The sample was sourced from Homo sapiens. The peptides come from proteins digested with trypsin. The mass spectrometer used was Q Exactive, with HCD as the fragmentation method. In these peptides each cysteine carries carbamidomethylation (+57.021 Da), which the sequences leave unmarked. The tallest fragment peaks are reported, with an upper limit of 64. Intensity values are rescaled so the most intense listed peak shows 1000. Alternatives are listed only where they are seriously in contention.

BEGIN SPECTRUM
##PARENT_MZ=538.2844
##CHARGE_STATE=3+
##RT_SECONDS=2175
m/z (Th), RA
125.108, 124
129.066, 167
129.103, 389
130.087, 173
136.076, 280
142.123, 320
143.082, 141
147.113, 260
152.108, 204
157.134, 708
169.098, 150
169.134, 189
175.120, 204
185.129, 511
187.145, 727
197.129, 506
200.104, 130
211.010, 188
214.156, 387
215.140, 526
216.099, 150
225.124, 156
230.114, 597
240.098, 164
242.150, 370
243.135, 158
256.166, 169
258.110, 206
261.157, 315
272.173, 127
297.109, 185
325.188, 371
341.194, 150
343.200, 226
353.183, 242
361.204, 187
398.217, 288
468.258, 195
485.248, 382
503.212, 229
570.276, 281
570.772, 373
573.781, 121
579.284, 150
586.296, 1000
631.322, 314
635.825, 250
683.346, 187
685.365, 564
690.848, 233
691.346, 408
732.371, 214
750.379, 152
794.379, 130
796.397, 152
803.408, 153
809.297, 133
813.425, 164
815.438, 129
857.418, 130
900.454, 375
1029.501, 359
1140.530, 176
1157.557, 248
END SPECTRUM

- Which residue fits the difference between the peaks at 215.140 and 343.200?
  Gap 128.060: glutamine (Q), residue mass 128.059.

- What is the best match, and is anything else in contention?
  LTQIQESQVTSHNK
Match probability: 99%

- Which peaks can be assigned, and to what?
  129.103 = y1-H2O, 130.087 = y1-NH3, 147.113 = y1, 187.145 = a2, 197.129 = b2-H2O, 214.156 = int(QI-CO), 215.140 = b2, 216.099 = int(SQ), 230.114 = int(TQ), 240.098 = int(QE-H2O), 242.150 = int(QI), 258.110 = int(QE), 261.157 = y2, 325.188 = b3-H2O, 343.200 = b3, 398.217 = y3, 485.248 = y4, 570.276 = y10-H2O²⁺, 570.772 = y10-NH3²⁺, 579.284 = y10²⁺, 586.296 = y5, 635.825 = y11²⁺, 685.365 = y6, 690.848 = y12-H2O²⁺, 691.346 = y12-NH3²⁺, 750.379 = y13²⁺, 796.397 = y7-NH3, 813.425 = y7, 900.454 = y8, 1029.501 = y9, 1140.530 = y10-NH3, 1157.557 = y10